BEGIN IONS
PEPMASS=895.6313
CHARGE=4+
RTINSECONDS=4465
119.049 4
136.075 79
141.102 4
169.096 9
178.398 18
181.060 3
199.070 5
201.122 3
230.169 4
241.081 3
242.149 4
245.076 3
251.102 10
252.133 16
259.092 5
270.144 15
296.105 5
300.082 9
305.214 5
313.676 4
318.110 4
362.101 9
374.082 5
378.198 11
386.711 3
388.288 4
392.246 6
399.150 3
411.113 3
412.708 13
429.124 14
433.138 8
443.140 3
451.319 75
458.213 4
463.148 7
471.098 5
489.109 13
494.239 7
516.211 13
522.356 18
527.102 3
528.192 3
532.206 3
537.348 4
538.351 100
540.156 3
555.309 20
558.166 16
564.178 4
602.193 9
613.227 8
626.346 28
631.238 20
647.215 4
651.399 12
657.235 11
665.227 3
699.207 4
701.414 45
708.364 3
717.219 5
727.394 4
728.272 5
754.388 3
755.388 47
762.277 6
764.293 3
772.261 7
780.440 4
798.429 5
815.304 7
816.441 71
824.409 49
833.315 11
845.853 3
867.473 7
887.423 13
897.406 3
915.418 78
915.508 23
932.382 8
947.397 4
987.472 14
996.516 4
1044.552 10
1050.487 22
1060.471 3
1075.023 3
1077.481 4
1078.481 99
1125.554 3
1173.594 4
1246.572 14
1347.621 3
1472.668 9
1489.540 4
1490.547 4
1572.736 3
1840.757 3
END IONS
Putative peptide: (+304.21)-SYAEC(+57.02)YPATMDDMAVDS(+79.97)DEEVDYSK(+304.21), probability 90%; or (+304.21)-SYAEC(+57.02)YPAT(+79.97)MDDMAVDSDEEVDYSK(+304.21), probability 10%
Same sequence; the site is what is uncertain.
Modified residues: a TMTpro tag on the N-terminus, carbamidomethylation on C5, phosphorylation on S17 and a TMTpro tag on K25
Molecular formula: C136[13C]14H226N29[15N]4O59PS3
Share of listed intensity explained: 68%
Backbone bonds with an ion: 15 of 24
Source protein: Protein Red (IK, Q13123)
Taxon: Homo sapiens
Measured neutral mass: 3578.496 Da
Peptide ends: one end was not made by the enzyme
Fragment matches (top candidate): 136.075 -> imm Y, 141.102 -> int(PA-28), 169.096 -> int(PA), 241.081 -> int(EE-18), 245.076 -> int(DE), 251.102 -> int(YS), 252.133 -> int(PAT-18), 259.092 -> int(EE), 270.144 -> int(PAT), 305.214 -> whole tag, 318.110 -> int(DMA), 362.101 -> int(MDD), 392.246 -> b1, 433.138 -> int(DDMA), 451.319 -> y1, 463.148 -> int(TMDD), 516.211 -> int(PATMD), 527.102 -> int(DS(+79.97)DE), 538.351 -> y2, 555.309 -> b2, 626.346 -> b3, 631.238 -> int(PATMDD), 701.414 -> y3, 727.394 -> a4, 755.388 -> b4, 798.429 -> y4-18, 816.441 -> y4, 887.423 -> a5, 897.406 -> b5-18, 915.418 -> b5, 915.508 -> y5, 1044.552 -> y6, 1050.487 -> a6, 1060.471 -> b6-18, 1078.481 -> b6, 1173.594 -> y7, 1246.572 -> b8, 1347.621 -> b9, 1472.668 -> y10-98

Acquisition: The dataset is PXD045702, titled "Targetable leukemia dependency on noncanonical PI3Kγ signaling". The sample was sourced from Homo sapiens. The sample: extract: phosphopeptide enrichment (Fe-NTA). Digest: trypsin. Fragmentation by HCD; spectra measured on Orbitrap Fusion Lumos.